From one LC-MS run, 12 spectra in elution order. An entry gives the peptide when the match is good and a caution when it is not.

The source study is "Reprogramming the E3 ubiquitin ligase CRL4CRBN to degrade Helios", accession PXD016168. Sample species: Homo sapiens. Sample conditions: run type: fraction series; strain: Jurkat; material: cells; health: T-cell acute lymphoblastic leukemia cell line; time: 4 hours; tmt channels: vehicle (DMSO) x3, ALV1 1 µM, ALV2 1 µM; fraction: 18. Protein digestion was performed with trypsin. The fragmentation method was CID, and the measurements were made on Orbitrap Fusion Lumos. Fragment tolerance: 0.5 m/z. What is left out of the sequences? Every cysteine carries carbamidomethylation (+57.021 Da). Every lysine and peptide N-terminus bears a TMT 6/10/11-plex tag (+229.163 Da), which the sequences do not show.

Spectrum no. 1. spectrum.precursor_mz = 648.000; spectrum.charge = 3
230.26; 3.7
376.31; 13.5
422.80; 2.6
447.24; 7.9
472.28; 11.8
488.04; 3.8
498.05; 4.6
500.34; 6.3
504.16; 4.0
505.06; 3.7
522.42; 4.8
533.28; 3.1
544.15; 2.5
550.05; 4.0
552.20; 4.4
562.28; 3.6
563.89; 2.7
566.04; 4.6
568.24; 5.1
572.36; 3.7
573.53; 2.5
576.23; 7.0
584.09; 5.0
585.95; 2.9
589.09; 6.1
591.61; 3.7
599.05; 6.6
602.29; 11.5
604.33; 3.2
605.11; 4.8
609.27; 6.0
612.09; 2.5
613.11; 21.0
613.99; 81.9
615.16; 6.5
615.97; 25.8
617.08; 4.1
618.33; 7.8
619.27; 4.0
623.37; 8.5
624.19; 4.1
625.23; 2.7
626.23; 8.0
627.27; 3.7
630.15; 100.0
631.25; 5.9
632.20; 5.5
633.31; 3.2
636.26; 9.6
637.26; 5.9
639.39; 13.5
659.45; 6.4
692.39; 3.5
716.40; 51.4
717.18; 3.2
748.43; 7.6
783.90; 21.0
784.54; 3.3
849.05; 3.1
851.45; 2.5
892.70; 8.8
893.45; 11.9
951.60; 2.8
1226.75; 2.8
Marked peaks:
613.99 → y10 2+
716.40 → b5
783.90 → b14 2+
376.31 → y1
472.28 → y7 2+
447.24 → b2
748.43 → y13 2+
659.45 → y4
500.34 → b8 2+
562.28 → y3
1226.75 → y10
First choice: GCPGDGPEAGRPADK (prob. 0.99)
Molecular formula: C75[13C]8H134N22[15N]2O27S
Intensity explained: 35%
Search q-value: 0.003
Taxon: Homo sapiens

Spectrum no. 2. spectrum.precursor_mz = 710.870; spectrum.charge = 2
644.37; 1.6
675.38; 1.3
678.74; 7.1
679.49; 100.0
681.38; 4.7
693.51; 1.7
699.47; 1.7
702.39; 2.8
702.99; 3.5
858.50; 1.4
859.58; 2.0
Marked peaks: none made
First choice: EQELEM[+15.9949]LQR (prob. 0.60)

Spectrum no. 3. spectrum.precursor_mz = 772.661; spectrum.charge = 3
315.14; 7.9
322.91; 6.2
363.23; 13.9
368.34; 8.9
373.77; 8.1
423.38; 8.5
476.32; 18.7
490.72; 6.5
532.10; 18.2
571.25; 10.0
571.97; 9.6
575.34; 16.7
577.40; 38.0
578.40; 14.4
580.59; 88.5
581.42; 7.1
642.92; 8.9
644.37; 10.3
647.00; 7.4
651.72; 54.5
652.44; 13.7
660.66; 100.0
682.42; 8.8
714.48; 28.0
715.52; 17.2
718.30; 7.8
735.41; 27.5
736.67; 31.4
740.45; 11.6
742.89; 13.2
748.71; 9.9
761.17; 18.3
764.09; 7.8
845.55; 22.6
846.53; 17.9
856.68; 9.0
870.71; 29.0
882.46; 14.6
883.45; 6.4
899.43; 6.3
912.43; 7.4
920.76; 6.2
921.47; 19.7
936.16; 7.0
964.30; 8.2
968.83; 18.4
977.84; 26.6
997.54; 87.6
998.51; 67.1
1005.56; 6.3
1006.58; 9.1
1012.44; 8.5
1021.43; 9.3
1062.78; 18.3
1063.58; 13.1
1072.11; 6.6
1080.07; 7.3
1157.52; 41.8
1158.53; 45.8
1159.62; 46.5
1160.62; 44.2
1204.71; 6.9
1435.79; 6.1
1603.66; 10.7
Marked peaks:
660.66 → y11 2+
580.59 → y10 2+
997.54 → b6
998.51 → b6 iso1
1159.62 → y10
1157.52 → b7
577.40 → y5
736.67 → b10 2+
870.71 → b12 2+
714.48 → y6
735.41 → b4
977.84 → b14 2+
845.55 → y7
476.32 → y4
532.10 → y9 2+
575.34 → b3
882.46 → b5
578.40 → y5 iso1
363.23 → y3
368.34 → b4 2+
423.38 → y7 2+
964.30 → y16 2+
883.45 → b5 iso1
1005.56 → y8
920.76 → b13 2+
First choice: CANCFDCPGCMHTLSTR (prob. 0.99)
Molecular formula: C89[13C]4H147N28[15N]O30S5
Intensity explained: 60%
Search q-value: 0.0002
Taxon: Homo sapiens

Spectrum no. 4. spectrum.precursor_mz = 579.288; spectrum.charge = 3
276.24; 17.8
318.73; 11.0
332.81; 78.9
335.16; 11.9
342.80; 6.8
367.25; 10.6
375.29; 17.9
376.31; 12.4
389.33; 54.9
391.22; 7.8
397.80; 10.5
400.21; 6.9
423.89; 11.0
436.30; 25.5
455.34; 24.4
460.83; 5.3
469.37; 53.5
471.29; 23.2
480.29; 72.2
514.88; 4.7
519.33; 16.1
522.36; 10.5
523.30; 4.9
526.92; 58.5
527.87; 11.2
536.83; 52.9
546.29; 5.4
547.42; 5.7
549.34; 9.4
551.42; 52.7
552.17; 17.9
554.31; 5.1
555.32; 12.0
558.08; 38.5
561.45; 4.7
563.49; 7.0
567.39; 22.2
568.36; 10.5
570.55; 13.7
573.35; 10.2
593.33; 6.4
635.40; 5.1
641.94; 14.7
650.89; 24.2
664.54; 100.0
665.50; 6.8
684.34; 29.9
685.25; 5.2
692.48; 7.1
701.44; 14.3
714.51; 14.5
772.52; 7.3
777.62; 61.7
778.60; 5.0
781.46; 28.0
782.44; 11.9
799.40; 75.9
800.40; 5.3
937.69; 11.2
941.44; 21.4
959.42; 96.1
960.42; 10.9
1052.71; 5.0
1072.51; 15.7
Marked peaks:
664.54 → b4
959.42 → y7
332.81 → b4 2+
799.40 → y6
480.29 → y7 2+ or b2
777.62 → b5
526.92 → b7 2+
389.33 → b5 2+
469.37 → b6 2+
536.83 → y8 2+
551.42 → b3
684.34 → y5
781.46 → b11 2+
436.30 → y3
650.89 → b9 2+
471.29 → y7-H2O 2+
941.44 → y7-H2O
276.24 → b3 2+
1072.51 → y8
641.94 → b9-H2O 2+
701.44 → b10 2+
335.16 → y2
937.69 → b6
960.42 → y7 iso1
367.25 → b1
573.35 → precursor-H2O 3+
391.22 → y6-H2O 2+
772.52 → b11-H2O 2+
692.48 → b10-H2O 2+
400.21 → y6 2+
665.50 → b4 iso1
342.80 → y5 2+
593.33 → y9 2+
800.40 → y6 iso1
685.25 → y5 iso1
778.60 → b5 iso1
1052.71 → b7
First choice: HLALLCDTM[+15.9949]TCR (prob. 0.99)
Molecular formula: C68[13C]4H123N20[15N]O22S3
Intensity explained: 77%
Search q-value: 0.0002
Taxon: Homo sapiens

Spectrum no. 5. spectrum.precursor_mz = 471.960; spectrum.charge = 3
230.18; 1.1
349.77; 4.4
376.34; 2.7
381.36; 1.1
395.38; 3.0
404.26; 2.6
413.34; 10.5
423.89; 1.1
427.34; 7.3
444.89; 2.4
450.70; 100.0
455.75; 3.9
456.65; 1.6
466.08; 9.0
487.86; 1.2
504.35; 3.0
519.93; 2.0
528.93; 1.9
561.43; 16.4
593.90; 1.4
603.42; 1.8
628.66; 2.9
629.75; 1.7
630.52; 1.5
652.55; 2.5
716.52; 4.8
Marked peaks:
561.43 → y3
466.08 → precursor-H2O 3+
427.34 → b5 2+
716.52 → b4
455.75 → b6 2+
504.35 → y2
376.34 → y1
First choice: LLM[+15.9949]LHGQK (prob. 0.99)
Molecular formula: C58[13C]8H114N14[15N]2O15S
Intensity explained: 25%
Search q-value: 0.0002
Taxon: Homo sapiens

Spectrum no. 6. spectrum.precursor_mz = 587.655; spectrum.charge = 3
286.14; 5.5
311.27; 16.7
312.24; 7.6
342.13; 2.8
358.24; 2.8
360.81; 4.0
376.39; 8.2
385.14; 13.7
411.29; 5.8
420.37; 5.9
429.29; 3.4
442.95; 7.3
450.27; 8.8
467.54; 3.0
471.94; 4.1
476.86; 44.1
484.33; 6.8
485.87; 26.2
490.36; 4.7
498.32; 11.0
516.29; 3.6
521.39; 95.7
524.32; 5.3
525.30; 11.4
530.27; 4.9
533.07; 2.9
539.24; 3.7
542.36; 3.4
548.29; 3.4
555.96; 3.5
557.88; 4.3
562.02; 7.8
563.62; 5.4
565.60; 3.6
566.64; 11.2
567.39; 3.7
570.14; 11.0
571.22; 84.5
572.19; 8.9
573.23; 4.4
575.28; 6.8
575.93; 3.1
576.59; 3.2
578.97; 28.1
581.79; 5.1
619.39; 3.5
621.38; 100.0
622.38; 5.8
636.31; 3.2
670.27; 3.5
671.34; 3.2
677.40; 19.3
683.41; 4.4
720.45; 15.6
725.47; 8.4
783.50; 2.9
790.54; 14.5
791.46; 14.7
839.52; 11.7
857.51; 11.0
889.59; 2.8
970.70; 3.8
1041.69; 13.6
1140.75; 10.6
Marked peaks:
621.38 → y5
521.39 → b8 2+
571.22 → b9 2+
476.86 → b7-H2O 2+
485.87 → b7 2+
311.27 → y5 2+
720.45 → y6
791.46 → y7
1041.69 → b8
839.52 → b6-H2O
857.51 → b6
1140.75 → b9
725.47 → b12 2+
622.38 → y5 iso1
524.32 → y4
683.41 → b4
970.70 → b7
619.39 → b10 2+
542.36 → a3
358.24 → b1
First choice: QPDLSSIAVPPDHR (prob. 0.99)
Molecular formula: C74[13C]4H126N21[15N]O24
Intensity explained: 62%
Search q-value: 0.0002
Taxon: Homo sapiens

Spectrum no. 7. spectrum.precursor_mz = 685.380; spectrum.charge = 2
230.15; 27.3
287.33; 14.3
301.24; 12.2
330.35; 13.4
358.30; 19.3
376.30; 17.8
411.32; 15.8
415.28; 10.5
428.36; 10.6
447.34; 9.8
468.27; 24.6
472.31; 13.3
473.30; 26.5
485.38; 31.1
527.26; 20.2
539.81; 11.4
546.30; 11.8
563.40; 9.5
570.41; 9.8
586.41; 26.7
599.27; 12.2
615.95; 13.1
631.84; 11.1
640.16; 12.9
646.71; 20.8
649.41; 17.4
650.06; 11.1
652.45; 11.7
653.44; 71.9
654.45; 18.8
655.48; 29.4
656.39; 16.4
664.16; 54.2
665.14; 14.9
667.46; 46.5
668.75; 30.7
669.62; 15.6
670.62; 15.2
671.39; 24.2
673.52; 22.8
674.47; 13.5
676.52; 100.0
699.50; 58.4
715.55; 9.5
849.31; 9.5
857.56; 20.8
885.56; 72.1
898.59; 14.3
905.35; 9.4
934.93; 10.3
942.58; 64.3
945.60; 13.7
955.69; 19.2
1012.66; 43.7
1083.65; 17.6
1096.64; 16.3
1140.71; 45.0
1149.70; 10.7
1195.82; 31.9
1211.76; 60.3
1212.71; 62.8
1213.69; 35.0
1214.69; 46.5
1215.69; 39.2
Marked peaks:
676.52 → precursor-H2O 2+
885.56 → b8
942.58 → b9
699.50 → b7
1012.66 → y11
1195.82 → b12
485.38 → y5
586.41 → b6
671.39 → y6
857.56 → a8
358.30 → b2
955.69 → y10
1083.65 → y12
1096.64 → b11
411.32 → y4-NH3
898.59 → y9
287.33 → b1
330.35 → a2
472.31 → b4
428.36 → y4
415.28 → b3
First choice: GAGGGGLWGPGVR (prob. 0.99)
Molecular formula: C58[13C]4H97N18[15N]O16
Intensity explained: 39%
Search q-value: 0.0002
Taxon: Homo sapiens

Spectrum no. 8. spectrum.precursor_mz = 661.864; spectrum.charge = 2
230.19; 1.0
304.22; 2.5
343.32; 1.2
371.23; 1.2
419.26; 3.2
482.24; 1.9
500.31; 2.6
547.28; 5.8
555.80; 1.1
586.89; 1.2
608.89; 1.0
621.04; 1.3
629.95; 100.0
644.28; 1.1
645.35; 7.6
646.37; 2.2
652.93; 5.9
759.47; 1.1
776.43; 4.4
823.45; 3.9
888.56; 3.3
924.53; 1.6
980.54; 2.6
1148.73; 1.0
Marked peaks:
652.93 → precursor-H2O 2+
547.28 → y4-NH3
888.56 → b6
500.31 → b3-NH3
980.54 → y8
343.32 → b1
759.47 → b5
1148.73 → b8
First choice: ISSELEM[+15.9949]LR (prob. 0.90)
Molecular formula: C53[13C]4H100N13[15N]O19S
Intensity explained: 15%
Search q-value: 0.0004
Taxon: Homo sapiens

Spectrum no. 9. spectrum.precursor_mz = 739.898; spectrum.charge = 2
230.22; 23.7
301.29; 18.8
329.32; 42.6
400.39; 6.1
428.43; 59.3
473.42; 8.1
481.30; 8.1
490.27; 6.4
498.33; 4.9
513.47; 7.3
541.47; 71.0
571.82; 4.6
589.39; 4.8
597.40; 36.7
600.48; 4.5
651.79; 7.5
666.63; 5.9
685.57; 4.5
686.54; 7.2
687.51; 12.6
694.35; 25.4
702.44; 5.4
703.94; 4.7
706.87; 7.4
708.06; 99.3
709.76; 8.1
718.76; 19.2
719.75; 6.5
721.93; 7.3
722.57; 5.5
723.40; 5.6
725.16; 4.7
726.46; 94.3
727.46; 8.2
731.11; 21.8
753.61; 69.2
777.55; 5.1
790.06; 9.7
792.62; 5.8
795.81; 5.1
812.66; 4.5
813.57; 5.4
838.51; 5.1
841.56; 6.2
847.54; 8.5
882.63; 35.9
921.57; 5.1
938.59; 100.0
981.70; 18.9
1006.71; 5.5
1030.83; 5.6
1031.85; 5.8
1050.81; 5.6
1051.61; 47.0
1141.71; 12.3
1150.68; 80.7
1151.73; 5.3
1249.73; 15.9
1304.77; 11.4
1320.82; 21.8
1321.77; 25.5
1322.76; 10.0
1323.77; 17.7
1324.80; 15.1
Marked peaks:
938.59 → y7
726.46 → y5
1150.68 → y9
541.47 → b3
753.61 → b5
428.43 → b2
1051.61 → y8
329.32 → b1
597.40 → y4
882.63 → b6
731.11 → precursor-H2O 2+
981.70 → b7
301.29 → a1
1141.71 → b8
1304.77 → b9
727.46 → y5 iso1
481.30 → y3-NH3
513.47 → a3
841.56 → y6
400.39 → a2
1151.73 → y9 iso1
921.57 → y7-NH3
498.33 → y3
First choice: VVLPDEVCYR (prob. 0.99)
Molecular formula: C63[13C]4H108N15[15N]O19S
Intensity explained: 62%
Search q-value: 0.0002
Taxon: Homo sapiens

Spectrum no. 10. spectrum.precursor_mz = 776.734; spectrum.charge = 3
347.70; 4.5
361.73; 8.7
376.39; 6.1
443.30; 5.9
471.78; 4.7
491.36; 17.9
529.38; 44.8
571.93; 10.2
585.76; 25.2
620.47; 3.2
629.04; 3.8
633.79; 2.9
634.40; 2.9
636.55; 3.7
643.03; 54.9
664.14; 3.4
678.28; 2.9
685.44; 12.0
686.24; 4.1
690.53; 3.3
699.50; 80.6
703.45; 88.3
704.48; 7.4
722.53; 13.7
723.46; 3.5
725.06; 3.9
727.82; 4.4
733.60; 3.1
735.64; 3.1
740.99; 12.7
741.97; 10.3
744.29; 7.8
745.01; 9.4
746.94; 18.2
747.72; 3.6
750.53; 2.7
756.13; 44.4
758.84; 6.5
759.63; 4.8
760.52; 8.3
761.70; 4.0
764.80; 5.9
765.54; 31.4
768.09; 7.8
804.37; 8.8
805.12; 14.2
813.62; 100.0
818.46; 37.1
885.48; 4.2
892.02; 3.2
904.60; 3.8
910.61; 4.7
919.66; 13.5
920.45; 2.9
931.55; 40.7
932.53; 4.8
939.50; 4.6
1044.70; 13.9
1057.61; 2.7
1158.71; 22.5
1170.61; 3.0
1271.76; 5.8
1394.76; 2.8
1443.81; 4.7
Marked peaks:
813.62 → b13 2+
703.45 → y6
699.50 → b11 2+
643.03 → b10 2+
529.38 → b8 2+
756.13 → b12 2+
931.55 → y8
818.46 → y7
585.76 → b9 2+
1158.71 → y10
746.94 → b12-H2O 2+
491.36 → y4
1044.70 → y9
722.53 → b5
919.66 → b15 2+
804.37 → y14 2+ or b13-H2O 2+
361.73 → b5 2+
443.30 → b6 2+
1271.76 → y11
932.53 → y8 iso1
910.61 → b15-H2O 2+
1443.81 → y13
885.48 → b6
636.55 → y11 2+
723.46 → b5 iso1
690.53 → b11-H2O 2+
892.02 → y16-H2O 2+
1170.61 → b9
1057.61 → b8
First choice: ANLGHYGDINLLDPDTSQR (prob. 0.99)
Molecular formula: C97[13C]4H159N28[15N]O34
Intensity explained: 75%
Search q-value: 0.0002
Taxon: Homo sapiens

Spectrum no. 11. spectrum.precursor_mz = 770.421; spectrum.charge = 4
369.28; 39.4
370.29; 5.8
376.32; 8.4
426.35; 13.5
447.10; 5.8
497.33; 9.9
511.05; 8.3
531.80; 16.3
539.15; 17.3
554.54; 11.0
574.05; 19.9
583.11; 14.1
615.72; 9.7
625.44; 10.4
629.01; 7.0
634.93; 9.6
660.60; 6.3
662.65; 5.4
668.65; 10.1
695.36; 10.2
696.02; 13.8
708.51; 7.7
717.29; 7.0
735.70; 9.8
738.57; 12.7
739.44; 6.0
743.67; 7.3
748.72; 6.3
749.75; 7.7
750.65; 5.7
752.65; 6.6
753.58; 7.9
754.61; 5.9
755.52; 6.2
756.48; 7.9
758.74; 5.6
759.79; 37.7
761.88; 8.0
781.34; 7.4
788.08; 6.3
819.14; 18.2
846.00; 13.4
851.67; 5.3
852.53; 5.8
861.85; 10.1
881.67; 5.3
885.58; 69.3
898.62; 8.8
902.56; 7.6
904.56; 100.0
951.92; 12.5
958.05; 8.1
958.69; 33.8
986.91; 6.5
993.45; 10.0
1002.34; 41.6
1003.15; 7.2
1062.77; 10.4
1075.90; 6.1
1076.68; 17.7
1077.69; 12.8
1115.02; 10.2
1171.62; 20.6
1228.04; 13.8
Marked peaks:
904.56 → y9-H2O
1002.34 → b19 2+
369.28 → y3
1171.62 → b23 2+
1076.68 → y11
539.15 → y11 2+
583.11 → b10 2+
1228.04 → b24 2+
426.35 → y4
1077.69 → y11 iso1
738.57 → y7
951.92 → b18 2+
554.54 → b9 2+
625.44 → y6
1115.02 → b22 2+
497.33 → y5
511.05 → b8 2+
958.05 → y20 2+
788.08 → b15 2+
739.44 → y7 iso1
370.29 → y3 iso1
851.67 → y8
First choice: HELLLGAGSGPGAGQQQATPGALLQAGPPR (prob. 0.90)
Molecular formula: C131[13C]4H221N40[15N]O41
Intensity explained: 45%
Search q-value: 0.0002
Taxon: Homo sapiens

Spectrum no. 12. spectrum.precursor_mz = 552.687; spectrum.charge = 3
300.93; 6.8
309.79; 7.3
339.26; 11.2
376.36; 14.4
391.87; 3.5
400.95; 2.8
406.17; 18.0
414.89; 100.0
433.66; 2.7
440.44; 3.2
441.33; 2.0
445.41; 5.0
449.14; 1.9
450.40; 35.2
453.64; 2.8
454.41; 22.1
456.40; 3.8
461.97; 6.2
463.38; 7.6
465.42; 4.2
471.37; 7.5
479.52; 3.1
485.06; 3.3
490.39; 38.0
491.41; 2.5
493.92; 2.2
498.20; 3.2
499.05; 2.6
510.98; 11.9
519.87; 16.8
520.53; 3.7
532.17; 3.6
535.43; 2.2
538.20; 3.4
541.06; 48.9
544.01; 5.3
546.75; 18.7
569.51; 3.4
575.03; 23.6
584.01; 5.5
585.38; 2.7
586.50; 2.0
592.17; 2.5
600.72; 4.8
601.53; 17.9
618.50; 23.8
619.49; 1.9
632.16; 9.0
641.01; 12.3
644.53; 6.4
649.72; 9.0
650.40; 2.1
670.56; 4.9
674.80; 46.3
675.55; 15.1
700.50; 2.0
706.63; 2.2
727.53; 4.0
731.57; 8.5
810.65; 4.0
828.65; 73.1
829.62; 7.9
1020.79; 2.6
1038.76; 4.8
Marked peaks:
414.89 → y5 2+ or b6 2+
828.65 → y5 or b6
490.39 → y2
618.50 → y3
575.03 → b9-H2O 2+
454.41 → b7-H2O 2+
546.75 → precursor-H2O 3+
519.87 → b8 2+
376.36 → y1
641.01 → b10 2+
510.98 → b8-H2O 2+
632.16 → b10-H2O 2+
731.57 → y4
463.38 → b7 2+
309.79 → y3 2+
584.01 → b9 2+
670.56 → b4
1038.76 → b8
465.42 → y6 2+
727.53 → b5
456.40 → b2
569.51 → b3
1020.79 → b8-H2O
491.41 → y2 iso1
493.92 → y7 2+
619.49 → y3 iso1
First choice: ILLTGTPLQNK (prob. 0.50); or LLLTGTPLQNK (prob. 0.50)